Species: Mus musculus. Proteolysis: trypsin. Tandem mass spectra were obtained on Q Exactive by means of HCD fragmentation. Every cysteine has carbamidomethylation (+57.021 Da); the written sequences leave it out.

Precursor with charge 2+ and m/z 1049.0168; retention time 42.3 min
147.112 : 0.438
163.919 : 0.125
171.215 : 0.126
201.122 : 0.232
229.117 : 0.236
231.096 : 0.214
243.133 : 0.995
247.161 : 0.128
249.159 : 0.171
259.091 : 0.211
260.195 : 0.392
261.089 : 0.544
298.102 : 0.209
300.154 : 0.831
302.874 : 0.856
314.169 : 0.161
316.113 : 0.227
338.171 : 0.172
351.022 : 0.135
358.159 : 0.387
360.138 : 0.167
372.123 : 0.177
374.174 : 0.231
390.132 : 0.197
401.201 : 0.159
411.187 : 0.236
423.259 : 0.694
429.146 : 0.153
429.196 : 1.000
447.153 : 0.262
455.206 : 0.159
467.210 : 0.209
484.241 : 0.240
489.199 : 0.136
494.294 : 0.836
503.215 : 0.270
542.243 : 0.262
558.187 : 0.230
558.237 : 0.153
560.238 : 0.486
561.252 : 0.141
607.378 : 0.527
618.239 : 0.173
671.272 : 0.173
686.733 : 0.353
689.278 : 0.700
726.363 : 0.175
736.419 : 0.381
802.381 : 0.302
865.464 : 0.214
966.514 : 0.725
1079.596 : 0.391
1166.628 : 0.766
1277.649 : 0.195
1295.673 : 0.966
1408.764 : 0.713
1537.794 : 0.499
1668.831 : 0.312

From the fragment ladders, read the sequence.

From precursor m/z 1049.0168 and charge 2+, the neutral mass comes to 2096.019 Da.

y series read C-terminus first; origin at water plus a proton (19.018):
y1 147.112: +128.094 = K
y2 260.195: +113.083 = L/I
y3 423.259: +163.064 = Y
y4 494.294: +71.035 = A
y5 607.378: +113.084 = L/I
y6 736.419: +129.041 = E
y7 865.464: +129.045 = E
y8 966.514: +101.050 = T
y9 1079.596: +113.082 = L/I
y10 1166.628: +87.032 = S
y11 1295.673: +129.045 = E
y12 1408.764: +113.091 = L/I
y13 1537.794: +129.030 = perhaps E
y14 1668.831: +131.037 = M
Interval from the last y ion to the full peptide (MH+): 428.20 = a gap of unknown composition

b series, reading in from the N-terminus, initial value a proton (1.007):
b? 300.154: +299.147 = possibly L/I + W
b? 429.196: +129.042 = E
b? 560.238: +131.042 = M
b? 689.278: +129.040 = perhaps E

Combined: [299.147 Da]EM[129.040 Da]LESLTEELAYLK. These steps give only the mass of each gap. L is written for L/I.

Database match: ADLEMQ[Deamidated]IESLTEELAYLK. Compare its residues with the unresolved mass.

- ADL: calculated 299.148, observed 299.147
- Q[Deamidated]: calculated 129.043, observed 129.040
The peptide's calculated mass is 2096.024 Da.

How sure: 99%
Peak annotations: 429.196 (b4), 243.133 (LE internal), 1295.673 (y11), 494.294 (y4), 300.154 (b3), 1166.628 (y10), 966.514 (y8), 1408.764 (y12), 689.278 (b6), 423.259 (y3), 261.089 (EM internal), 607.378 (y5), 1537.794 (y13), 560.238 (b5), 147.112 (y1), 260.195 (y2), 1079.596 (y9), 358.159 (DLE internal), 736.419 (y6), 1668.831 (y14), 503.215 (LEMQ[Deamidated] internal), 229.117 (DL internal), 411.187 (b4-18), 201.122 (SL internal), 374.174 (LEM internal), 865.464 (y7), 231.096 (TE internal), 259.091 (EE internal), 390.132 (EMQ[Deamidated] internal), 1277.649 (y11-18), 372.123 (EMQ[Deamidated]-18 internal), 671.272 (b6-18), 360.138 (TEE internal), 314.169 (ELA internal), 401.201 (a4), 489.199 (DLEM internal)